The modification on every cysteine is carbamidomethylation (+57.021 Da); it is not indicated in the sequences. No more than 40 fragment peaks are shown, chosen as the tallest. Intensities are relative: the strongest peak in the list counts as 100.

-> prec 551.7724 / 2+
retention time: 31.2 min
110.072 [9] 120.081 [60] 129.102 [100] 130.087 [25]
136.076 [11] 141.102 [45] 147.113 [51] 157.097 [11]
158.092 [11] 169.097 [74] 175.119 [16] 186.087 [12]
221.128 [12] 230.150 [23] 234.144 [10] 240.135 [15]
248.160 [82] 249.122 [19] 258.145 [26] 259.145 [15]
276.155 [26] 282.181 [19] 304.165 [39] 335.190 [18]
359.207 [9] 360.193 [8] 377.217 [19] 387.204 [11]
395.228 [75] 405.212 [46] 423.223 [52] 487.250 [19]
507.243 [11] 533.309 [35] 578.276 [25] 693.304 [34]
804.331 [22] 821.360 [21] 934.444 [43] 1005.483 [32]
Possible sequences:
1. PALQDAGDTSK, 0.99
Modified residues: none; Chemical formula: C45H75N13O19; Theoretical neutral mass: 1101.5302 Da; Precursor mass error: +0.0 ppm; Explained intensity: 45%; Cleavages seen: 9 of 10; Organism: Mus musculus; Neutral mass: 1101.530 Da; Cleavage: one end was not made by the enzyme
Ions assigned: y1-H2O = 129.10, y1-NH3 = 130.09, a2 = 141.10, y1 = 147.11, b2 = 169.10, y2 = 234.14, b3 = 282.18, y3 = 335.19, y5 = 507.24, y6 = 578.28, y7 = 693.30, y8-NH3 = 804.33, y8 = 821.36, y9 = 934.44, y10 = 1005.48

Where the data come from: The sample comes from Mus musculus. Conditions of this sample: genotype: wild type; material: lung; extract: integral membrane fraction (carbonate-extracted); time: adult. Peptides were generated by digestion with trypsin.